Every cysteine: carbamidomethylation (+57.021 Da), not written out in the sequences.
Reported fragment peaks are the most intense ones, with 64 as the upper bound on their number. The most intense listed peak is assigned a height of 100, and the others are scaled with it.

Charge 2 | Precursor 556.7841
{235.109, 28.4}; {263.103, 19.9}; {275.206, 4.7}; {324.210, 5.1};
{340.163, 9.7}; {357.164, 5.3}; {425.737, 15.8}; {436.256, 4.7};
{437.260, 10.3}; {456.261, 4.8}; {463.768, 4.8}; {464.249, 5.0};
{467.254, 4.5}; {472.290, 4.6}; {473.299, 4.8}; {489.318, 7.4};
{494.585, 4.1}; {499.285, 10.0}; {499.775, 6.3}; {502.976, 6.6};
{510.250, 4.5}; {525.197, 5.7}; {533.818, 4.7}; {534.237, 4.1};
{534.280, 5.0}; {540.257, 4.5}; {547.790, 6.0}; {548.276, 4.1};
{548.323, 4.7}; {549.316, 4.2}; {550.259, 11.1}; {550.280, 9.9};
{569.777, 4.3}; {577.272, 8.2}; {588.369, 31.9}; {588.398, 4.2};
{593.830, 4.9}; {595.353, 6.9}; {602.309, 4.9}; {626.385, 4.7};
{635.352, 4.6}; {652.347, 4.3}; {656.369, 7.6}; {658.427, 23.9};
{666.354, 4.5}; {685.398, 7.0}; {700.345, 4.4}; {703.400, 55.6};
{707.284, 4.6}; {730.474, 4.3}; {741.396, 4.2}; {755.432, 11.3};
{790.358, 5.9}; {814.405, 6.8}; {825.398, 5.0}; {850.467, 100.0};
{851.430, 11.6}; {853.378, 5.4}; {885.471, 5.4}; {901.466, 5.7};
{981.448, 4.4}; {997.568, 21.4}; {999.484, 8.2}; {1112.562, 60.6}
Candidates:
1. DFFDAEIKK | 0.95
PTMs: none
Formula: C52H77N11O16
Precursor error: -1.2 ppm
Intensity explained: 49%
Bond coverage: 4 of 8
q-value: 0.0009
Protein: Bifunctional glutamate/proline--tRNA ligase (Eprs1, Q8CGC7)
Protein's organism: Mus musculus
Observed mass: 1111.554 Da
Stretches of unproven order: D1-F2, A5-I7
Fragment matches: a2 (235.109), b2 (263.103), y2 (275.206), y7++ (425.737), b4 (525.197), precursor-NH3++ (548.276), y5 (588.369), y6-H2O (685.398), y6 (703.400), y7 (850.467), precursor (1112.562)

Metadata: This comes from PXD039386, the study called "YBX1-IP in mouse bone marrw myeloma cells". The sample was obtained from Mus musculus. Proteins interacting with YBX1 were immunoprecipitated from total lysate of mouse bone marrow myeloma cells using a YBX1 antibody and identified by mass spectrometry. Experimental condition: material: bone marrow myeloma cells; treatment: immunoprecipitation with anti-YBX1 antibody; extract: YBX1 immunoprecipitate, in-gel trypsin digest. The digesting enzyme was trypsin. Mass spectrometer: Q Exactive HF. Fragmentation method: CID.